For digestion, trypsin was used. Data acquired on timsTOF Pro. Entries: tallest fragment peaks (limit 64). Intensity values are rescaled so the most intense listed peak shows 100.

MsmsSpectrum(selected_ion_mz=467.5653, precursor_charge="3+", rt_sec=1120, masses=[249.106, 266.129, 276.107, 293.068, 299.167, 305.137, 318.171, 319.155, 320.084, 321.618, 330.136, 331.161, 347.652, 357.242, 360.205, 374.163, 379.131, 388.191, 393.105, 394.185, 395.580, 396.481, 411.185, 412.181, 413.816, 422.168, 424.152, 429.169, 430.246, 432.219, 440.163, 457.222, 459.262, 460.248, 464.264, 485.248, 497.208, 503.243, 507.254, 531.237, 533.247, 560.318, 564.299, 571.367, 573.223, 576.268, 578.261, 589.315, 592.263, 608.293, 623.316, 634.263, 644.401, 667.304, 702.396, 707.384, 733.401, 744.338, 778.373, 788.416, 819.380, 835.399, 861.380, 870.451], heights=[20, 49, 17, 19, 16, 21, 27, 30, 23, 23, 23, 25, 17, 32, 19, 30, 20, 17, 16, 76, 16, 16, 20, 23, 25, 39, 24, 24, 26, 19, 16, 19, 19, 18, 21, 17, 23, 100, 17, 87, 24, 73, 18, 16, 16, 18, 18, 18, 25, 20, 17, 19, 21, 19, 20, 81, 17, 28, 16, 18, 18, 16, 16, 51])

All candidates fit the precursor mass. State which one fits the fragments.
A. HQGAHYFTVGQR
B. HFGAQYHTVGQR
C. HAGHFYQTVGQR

A, which is HQGAHYFTVGQR. The matched b and y ions number 9 for A, 3 for B and 4 for C.

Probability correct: 99%
Ions assigned: b2 at 266.13 | b3-H2O at 305.14 | b6++ at 347.65 | y3 at 360.21 | b4 at 394.19 | b7-H2O++ at 412.18 | y4 at 459.26 | b5 at 531.24 | y5 at 560.32 | y11-H2O++ at 623.32 | y6 at 707.38 | y7 at 870.45